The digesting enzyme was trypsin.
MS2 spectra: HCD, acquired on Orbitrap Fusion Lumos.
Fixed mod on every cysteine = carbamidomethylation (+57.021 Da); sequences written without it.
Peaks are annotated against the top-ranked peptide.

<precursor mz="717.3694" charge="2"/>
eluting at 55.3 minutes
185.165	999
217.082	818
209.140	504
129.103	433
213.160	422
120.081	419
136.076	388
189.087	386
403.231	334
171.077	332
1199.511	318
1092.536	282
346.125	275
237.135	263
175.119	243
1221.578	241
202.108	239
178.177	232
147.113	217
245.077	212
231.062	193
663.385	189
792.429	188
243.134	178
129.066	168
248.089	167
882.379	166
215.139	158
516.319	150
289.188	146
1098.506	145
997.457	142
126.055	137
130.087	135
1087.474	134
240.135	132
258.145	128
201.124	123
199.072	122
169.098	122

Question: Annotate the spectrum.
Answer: [(147.113, "y1 +K"), (289.188, "y3 +AA"), (403.231, "y4 +N"), (516.319, "y5 +I"), (663.385, "y6 +F"), (792.429, "y7 +Q(deam)"), (1092.536, "y10 +GNE"), (1221.578, "y11 +E"), (213.160, "b2 +VL"), (129.103, "y1-H2O"), (130.087, "y1-NH3"), (201.124, "y2-NH3"), (185.165, "a2"), (120.081, "imm F")]

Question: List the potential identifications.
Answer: VLEGNEQ(deam)FINAAK
Match confidence: highly likely, 95%